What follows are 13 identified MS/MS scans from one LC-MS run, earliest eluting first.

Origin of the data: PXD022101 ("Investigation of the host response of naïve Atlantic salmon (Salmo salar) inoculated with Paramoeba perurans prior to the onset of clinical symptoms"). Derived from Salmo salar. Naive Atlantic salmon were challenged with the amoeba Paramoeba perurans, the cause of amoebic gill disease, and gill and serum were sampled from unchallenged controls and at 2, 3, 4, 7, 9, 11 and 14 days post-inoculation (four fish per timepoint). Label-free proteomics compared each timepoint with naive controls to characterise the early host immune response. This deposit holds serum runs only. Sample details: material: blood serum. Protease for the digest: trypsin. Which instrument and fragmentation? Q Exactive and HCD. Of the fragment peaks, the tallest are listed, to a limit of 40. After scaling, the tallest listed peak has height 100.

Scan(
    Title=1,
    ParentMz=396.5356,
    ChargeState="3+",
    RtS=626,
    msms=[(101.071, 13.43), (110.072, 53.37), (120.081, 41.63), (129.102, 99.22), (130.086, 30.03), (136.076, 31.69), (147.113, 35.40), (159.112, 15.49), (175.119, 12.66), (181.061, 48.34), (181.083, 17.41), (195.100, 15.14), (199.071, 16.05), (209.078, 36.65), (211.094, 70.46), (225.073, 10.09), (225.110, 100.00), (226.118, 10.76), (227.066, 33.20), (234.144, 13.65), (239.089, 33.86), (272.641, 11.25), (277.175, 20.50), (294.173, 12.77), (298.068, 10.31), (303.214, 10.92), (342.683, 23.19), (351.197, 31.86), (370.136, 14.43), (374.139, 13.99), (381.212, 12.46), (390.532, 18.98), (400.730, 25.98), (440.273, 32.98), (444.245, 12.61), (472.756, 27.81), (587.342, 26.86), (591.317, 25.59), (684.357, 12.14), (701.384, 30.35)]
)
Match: QDGSVNFHRK
Confidence in the match: very strong
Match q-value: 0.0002
Ions assigned:
y1 147.113
y2 303.214
y3 440.273
y4 587.342
y4^2+ 294.173
y5 701.384
y5^2+ 351.197
y6^2+ 400.730
y7^2+ 444.245
y8^2+ 472.756
y1-H2O 129.102
y1-NH3 130.086
y5-NH3 684.357
y5-NH3^2+ 342.683
b2-NH3 227.066
b4-H2O 370.136
a1 101.071
precursor-H2O^3+ 390.532
imm(H) 110.072
imm(F) 120.081

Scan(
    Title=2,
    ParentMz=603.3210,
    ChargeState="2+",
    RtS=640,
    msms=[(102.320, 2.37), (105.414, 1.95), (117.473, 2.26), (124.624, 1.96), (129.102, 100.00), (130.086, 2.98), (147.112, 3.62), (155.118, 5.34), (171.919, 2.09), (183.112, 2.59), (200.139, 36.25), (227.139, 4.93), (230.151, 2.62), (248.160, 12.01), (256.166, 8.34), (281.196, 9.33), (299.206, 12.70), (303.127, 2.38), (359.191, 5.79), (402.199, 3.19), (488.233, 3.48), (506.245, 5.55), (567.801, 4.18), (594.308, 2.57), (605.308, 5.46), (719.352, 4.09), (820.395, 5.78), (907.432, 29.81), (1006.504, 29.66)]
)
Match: AKVSTNVEETK
Confidence in the match: very strong
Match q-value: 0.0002
Ions assigned:
y1 147.112
y2 248.160
y4 506.245
y5 605.308
y6 719.352
y7 820.395
y8 907.432
y9 1006.504
y10^2+ 567.801
b2 200.139
b3 299.206
y1-H2O 129.102
y1-NH3 130.086
y2-H2O 230.151
y3-H2O 359.191
y4-H2O 488.233
b2-NH3 183.112
b3-H2O 281.196
precursor-H2O^2+ 594.308
internal STN 303.127
internal VSTN 402.199

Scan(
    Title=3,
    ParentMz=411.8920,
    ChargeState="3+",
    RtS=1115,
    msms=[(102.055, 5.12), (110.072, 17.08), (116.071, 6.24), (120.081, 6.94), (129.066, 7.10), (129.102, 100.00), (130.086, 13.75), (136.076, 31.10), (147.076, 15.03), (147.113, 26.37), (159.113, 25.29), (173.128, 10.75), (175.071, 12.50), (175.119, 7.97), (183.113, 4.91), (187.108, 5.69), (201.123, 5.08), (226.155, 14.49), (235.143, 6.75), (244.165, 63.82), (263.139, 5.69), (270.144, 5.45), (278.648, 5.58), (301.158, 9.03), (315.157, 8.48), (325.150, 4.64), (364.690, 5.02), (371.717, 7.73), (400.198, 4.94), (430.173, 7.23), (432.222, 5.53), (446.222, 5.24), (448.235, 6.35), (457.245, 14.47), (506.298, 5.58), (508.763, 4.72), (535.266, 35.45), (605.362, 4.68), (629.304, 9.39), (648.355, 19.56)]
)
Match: AKEYHVYVPK
Confidence in the match: very strong
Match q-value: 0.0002
Ions assigned:
y1 147.113
y2 244.165
y4 506.298
y5 605.362
y6^2+ 371.717
b5 629.304
b5^2+ 315.157
b6^2+ 364.690
b7^2+ 446.222
y1-H2O 129.102
y1-NH3 130.086
y2-H2O 226.155
y8-H2O^2+ 508.763
b2-NH3 183.113
internal YHV 400.198
internal EYH 430.173
imm(E) 102.055
imm(H) 110.072
imm(Y) 136.076

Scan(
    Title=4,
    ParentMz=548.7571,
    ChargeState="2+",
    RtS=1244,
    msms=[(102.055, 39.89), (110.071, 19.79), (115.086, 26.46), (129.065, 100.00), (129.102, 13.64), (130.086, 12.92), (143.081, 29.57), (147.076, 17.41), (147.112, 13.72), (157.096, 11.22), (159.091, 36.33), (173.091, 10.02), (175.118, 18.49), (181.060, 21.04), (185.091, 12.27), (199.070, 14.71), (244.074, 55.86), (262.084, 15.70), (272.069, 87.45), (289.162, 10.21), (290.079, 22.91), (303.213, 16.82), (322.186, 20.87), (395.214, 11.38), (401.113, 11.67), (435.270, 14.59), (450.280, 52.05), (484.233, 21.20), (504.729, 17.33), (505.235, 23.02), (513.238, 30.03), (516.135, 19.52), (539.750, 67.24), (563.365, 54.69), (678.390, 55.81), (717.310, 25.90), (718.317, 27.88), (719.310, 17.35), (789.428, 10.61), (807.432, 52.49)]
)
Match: EC(cam)EDIFRK
Confidence in the match: very strong
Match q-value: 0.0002
Ions assigned:
y1 147.112
y2 303.213
y3 450.280
y4 563.365
y5 678.390
y6 807.432
y7^2+ 484.233
b2 290.079
y1-H2O 129.102
y1-NH3 130.086
y6-H2O 789.428
y6-H2O^2+ 395.214
b2-H2O 272.069
b3-H2O 401.113
b4-H2O 516.135
a1 102.055
a2 262.084
precursor-H2O^2+ 539.750

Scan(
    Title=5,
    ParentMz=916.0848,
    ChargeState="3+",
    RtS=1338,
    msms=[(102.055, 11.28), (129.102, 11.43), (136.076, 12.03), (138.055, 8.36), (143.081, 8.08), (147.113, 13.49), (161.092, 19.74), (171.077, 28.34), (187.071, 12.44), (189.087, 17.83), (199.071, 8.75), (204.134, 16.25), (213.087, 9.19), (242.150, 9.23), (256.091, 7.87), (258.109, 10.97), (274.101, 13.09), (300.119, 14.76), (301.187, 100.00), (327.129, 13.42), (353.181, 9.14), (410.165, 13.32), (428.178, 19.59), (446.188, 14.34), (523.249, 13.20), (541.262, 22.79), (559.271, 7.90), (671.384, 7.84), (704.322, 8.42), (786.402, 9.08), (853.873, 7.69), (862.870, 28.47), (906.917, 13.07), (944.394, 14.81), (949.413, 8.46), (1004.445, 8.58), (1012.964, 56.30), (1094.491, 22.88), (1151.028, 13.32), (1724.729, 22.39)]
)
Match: TSEGALYPDETTDAEKHDDRVDPGK
Confidence in the match: strong
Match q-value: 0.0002
Ions assigned:
y1 147.113
y2 204.134
y3 301.187
y6 671.384
y7 786.402
y16^2+ 906.917
y18^2+ 1012.964
y19^2+ 1094.491
y20^2+ 1151.028
b2 189.087
b5 446.188
b6 559.271
y1-H2O 129.102
y18-NH3^2+ 1004.445
b2-H2O 171.077
b3-H2O 300.119
b5-H2O 428.178
b6-H2O 541.262
b7-H2O 704.322
a2 161.092
internal EG 187.071
internal PD 213.087
internal GAL 242.150
internal SEG-H2O 256.091
internal EGA 258.109
internal SEG 274.101
imm(E) 102.055
imm(Y) 136.076

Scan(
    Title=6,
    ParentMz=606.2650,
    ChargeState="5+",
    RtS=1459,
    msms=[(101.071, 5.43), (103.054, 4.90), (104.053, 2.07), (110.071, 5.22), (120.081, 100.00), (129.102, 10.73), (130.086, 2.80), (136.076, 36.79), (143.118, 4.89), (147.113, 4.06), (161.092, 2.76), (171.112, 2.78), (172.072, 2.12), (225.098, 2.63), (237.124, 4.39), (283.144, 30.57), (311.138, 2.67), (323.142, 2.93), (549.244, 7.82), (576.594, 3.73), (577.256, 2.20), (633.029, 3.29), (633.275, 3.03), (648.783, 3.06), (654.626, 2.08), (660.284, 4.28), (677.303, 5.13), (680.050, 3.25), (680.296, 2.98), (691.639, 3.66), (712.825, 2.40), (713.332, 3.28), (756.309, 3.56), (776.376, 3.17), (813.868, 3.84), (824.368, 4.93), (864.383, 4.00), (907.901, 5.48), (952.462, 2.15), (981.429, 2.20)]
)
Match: FYTSHNGMQFSTSDKDNDKFQGNC(cam)AK
Confidence in the match: strong
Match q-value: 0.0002
Ions assigned:
y1 147.113
y5 549.244
y6 677.303
y7 824.368
y8 952.462
y11^2+ 648.783
y12^2+ 712.825
y14^2+ 813.868
y15^2+ 864.383
y15^3+ 576.594
y16^2+ 907.901
y17^2+ 981.429
y17^3+ 654.626
b2 311.138
y1-H2O 129.102
y1-NH3 130.086
y6-NH3 660.284
a2 283.144
internal NG 172.072
internal SH 225.098
imm(Q) 101.071
imm(M) 104.053
imm(H) 110.071
imm(F) 120.081
imm(Y) 136.076
y12^2+ isotope 713.332

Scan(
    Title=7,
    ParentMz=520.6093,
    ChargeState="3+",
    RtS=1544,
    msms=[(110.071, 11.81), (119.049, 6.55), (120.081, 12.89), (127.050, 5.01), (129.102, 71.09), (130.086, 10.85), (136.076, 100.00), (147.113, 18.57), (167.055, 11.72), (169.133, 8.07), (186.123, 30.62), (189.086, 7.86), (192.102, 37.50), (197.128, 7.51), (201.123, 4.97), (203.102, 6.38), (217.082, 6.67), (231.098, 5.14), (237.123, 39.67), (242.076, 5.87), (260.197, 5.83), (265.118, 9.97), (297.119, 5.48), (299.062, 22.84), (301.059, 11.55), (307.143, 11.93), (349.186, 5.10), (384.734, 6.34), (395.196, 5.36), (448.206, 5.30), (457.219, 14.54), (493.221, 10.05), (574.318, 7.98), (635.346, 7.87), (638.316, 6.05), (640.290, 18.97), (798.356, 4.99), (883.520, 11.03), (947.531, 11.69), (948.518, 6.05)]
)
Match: YTYGKPVLGSVTM(ox)K
Confidence in the match: strong
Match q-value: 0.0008
Ions assigned:
y1 147.113
y3 395.196
y6 638.316
y9 947.531
b2 265.118
y1-H2O 129.102
y1-NH3 130.086
y6-CH4SO 574.318
y9-CH4SO 883.520
a2 237.123
internal YGK 349.186
imm(Y) 136.076

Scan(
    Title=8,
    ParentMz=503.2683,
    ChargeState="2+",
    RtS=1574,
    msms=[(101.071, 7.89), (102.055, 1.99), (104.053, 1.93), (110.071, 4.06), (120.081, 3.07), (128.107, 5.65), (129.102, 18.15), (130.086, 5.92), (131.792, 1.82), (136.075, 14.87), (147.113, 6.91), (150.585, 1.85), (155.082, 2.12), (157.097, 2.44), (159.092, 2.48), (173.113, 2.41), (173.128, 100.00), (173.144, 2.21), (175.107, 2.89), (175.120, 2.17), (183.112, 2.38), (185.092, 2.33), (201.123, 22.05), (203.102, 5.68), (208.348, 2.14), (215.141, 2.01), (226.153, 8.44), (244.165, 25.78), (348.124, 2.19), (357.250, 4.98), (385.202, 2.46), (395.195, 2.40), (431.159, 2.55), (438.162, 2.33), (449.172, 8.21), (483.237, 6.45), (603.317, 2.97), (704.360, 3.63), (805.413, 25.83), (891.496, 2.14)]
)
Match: TVTTMDLPK
Confidence in the match: very strong
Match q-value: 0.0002
Ions assigned:
y1 147.113
y2 244.165
y3 357.250
y5 603.317
y6 704.360
y7 805.413
b2 201.123
y1-H2O 129.102
y1-NH3 130.086
y2-H2O 226.153
b2-H2O 183.112
a2 173.128
internal TT-CO 175.107
internal TT-H2O 185.092
internal TT 203.102
internal TMD 348.124
internal TTMD 449.172
imm(M) 104.053

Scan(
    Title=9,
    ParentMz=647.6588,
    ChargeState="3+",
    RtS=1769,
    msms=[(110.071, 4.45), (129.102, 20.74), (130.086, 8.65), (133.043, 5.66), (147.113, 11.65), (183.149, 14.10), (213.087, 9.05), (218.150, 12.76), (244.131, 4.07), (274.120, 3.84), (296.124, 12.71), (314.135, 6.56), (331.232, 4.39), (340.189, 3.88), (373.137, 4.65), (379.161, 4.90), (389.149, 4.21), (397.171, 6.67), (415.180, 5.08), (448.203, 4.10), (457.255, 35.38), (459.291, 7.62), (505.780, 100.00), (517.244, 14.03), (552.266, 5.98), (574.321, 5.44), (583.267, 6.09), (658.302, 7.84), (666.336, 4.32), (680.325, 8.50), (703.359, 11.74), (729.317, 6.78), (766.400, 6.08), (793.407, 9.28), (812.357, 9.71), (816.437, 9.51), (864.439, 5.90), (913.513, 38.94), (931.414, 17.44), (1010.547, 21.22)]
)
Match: KDLC(cam)PDTTPPIEDQIAK
Confidence in the match: very strong
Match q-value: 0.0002
Ions assigned:
y1 147.113
y2 218.150
y3 331.232
y4 459.291
y5 574.321
y6 703.359
y7 816.437
y8 913.513
y8^2+ 457.255
y9 1010.547
y9^2+ 505.780
b2 244.131
b4 517.244
b6 729.317
b8 931.414
y1-H2O 129.102
y1-NH3 130.086
b3-NH3 340.189
b7-H2O 812.357
internal PD 213.087
internal LC(cam) 274.120
internal PDT-H2O 296.124
internal PDT 314.135
internal EDQ 373.137
internal DLC(cam) 389.149
internal PDTT 415.180
internal PPIED 552.266
internal PPIEDQ 680.325
imm(C(cam)) 133.043

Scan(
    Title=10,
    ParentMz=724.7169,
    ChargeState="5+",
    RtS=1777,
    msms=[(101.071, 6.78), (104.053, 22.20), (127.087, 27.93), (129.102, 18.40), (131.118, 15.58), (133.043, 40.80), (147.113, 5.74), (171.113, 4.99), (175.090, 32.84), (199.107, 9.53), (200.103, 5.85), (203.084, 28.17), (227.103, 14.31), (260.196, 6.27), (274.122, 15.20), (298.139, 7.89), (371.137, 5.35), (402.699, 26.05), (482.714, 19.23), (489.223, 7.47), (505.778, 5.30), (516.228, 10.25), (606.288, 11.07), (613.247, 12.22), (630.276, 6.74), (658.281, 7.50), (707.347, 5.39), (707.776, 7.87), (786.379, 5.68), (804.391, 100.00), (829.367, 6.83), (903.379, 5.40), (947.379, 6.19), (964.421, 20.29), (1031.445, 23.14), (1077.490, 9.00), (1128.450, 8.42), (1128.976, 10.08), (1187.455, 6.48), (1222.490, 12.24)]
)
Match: AMAQEKDEQPEAGGC(cam)THASEQMGVLC(cam)PTGC(cam)ELK
Confidence in the match: strong
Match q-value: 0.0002
Ions assigned:
y1 147.113
y2 260.196
y5 606.288
y7 804.391
y7^2+ 402.699
y8 964.421
y8^2+ 482.714
b2 203.084
b3 274.122
b8 903.379
b9 1031.445
b9^2+ 516.228
b23^2+ 1222.490
y1-H2O 129.102
y7-H2O 786.379
a2 175.090
internal PT-CO 171.113
internal PT 199.107
internal AQ 200.103
internal PE 227.103
internal PEA 298.139
internal PTGC(cam)EL 658.281
imm(Q) 101.071
imm(M) 104.053
imm(C(cam)) 133.043

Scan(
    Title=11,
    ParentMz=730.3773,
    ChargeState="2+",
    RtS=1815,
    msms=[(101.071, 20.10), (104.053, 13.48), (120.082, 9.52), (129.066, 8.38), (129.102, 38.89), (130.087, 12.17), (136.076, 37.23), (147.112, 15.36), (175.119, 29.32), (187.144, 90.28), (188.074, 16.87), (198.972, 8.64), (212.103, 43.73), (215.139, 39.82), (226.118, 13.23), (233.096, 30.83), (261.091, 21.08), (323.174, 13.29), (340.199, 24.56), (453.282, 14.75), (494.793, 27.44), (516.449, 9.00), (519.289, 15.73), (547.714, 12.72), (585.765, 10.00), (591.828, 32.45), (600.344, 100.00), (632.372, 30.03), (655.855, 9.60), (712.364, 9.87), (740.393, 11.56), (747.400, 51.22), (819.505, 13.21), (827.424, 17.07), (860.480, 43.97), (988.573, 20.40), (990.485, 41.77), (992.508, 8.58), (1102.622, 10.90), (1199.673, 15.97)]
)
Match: MEPNKLDLSGSLR
Confidence in the match: strong
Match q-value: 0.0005
Ions assigned:
y1 175.119
y5 519.289
y6 632.372
y7 747.400
y8 860.480
y9 988.573
y9^2+ 494.793
y10 1102.622
y11 1199.673
y11^2+ 600.344
b2 261.091
y11-NH3^2+ 591.828
y12-H2O^2+ 655.855
a2 233.096
internal PN 212.103
internal PNK 340.199
internal PNKL 453.282
imm(M) 104.053

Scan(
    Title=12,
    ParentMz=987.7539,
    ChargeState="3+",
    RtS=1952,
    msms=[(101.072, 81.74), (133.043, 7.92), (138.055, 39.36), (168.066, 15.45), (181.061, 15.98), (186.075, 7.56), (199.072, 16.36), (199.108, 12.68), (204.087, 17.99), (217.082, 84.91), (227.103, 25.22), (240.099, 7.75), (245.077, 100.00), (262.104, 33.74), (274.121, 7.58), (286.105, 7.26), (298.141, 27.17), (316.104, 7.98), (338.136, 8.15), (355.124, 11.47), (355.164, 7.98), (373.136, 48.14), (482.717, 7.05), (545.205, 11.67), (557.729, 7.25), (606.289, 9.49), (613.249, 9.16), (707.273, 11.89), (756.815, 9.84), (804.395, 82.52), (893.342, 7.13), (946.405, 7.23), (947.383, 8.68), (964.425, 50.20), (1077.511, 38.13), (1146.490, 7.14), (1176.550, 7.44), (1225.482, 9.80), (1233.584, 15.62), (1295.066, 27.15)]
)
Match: DEQPEAGGC(cam)THASEQMGVLC(cam)PTGC(cam)ELK
Confidence in the match: strong
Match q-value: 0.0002
Ions assigned:
y5 606.289
y7 804.395
y8 964.425
y8^2+ 482.717
y9 1077.511
y11 1233.584
y21^2+ 1146.490
y24^2+ 1295.066
b2 245.077
b3 373.136
b17^2+ 893.342
y8-H2O 946.405
b3-H2O 355.124
a2 217.082
internal PT 199.108
internal PE 227.103
internal LC(cam) 274.121
internal PEA 298.141
internal EQP 355.164
internal PTGC(cam)E 545.205
imm(Q) 101.072
imm(C(cam)) 133.043

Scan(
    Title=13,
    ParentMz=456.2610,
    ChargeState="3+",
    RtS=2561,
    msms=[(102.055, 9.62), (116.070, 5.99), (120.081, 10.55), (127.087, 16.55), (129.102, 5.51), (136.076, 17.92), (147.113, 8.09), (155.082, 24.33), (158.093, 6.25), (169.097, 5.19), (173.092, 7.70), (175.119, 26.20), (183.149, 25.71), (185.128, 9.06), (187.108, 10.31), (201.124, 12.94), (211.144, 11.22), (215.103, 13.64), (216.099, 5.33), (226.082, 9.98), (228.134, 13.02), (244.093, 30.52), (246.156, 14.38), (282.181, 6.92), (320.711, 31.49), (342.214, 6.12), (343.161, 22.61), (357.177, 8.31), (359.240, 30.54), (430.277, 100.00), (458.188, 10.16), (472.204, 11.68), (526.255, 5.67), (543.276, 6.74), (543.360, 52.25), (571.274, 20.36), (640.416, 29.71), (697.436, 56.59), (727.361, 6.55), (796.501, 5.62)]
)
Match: VDINEVGPLALAR
Confidence in the match: very strong
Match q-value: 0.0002
Ions assigned:
y1 175.119
y2 246.156
y3 359.240
y4 430.277
y5 543.360
y6 640.416
y6^2+ 320.711
y7 697.436
y8 796.501
b2 215.103
b5 571.274
b7 727.361
y1-NH3 158.093
y3-NH3 342.214
a2 187.108
a5 543.276
internal GP-CO 127.087
internal GP 155.082
internal PL-CO 183.149
internal LA 185.128
internal PL 211.144
internal NE-CO 216.099
internal NE-H2O 226.082
internal IN 228.134
internal NE 244.093
internal PLA 282.181
internal DIN 343.161
internal INE 357.177
internal DINE 472.204
imm(E) 102.055